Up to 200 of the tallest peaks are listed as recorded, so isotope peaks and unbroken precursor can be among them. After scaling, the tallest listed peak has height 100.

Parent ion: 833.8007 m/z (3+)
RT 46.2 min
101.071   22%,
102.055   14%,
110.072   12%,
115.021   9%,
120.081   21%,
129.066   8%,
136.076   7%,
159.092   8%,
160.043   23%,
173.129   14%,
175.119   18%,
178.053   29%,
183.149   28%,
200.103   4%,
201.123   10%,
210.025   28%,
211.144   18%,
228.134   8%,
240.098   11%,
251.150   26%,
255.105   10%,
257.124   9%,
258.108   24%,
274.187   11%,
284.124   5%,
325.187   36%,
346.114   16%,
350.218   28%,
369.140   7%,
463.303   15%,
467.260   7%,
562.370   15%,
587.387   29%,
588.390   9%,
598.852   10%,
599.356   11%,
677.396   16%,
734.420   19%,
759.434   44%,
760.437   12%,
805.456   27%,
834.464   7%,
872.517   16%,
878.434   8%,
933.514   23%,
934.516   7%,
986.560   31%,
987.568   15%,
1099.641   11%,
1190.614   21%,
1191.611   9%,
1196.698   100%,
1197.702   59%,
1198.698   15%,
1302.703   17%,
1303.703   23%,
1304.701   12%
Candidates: {"LHVLVDGAQQELPLNIGDLSIVR": 0.99}
Molecular formula: C111H187N31O34 | Error: -2.2 ppm | Neutral mass: 2498.380 Da | Residues whose order the peaks leave open: L1-H2, Q10-E11, G17-D18, L19-I21
Peak labels: 101.071 = immonium Q | 102.055 = immonium E | 110.072 = immonium H | 129.066 = GA internal | 173.129 = LS-CO internal | 175.119 = y1 | 183.149 = LP-CO internal | 200.103 = AQ internal | 201.123 = LS internal | 211.144 = LP internal | 228.134 = LN internal | 240.098 = QE-H2O internal | 251.150 = b2 | 257.124 = QQ internal | 258.108 = QE internal | 274.187 = y2 | 325.187 = PLN internal | 350.218 = b3 | 463.303 = b4 | 467.260 = b9²⁺ | 562.370 = b5 | 587.387 = y5 | 588.390 = y5+i | 598.852 = y11²⁺ | 599.356 = y11²⁺+i | 677.396 = b6 | 734.420 = b7 | 759.434 = y7 | 760.437 = y7+i | 805.456 = b8 | 872.517 = y8 | 933.514 = b9 | 934.516 = b9+i | 986.560 = y9 | 987.568 = y9+i | 1099.641 = y10 | 1190.614 = b11 | 1191.611 = b11+i | 1196.698 = y11 | 1197.702 = y11+i | 1198.698 = y11+2i | 1303.703 = b12 | 1304.701 = b12+i

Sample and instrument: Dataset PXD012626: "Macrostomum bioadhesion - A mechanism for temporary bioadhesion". Biological source: Macrostomum lignano. Recorded for this sample: strain: DV1; material: adhesive footprints. The proteins were cleaved with trypsin. Instrument and fragmentation method: Q Exactive, HCD.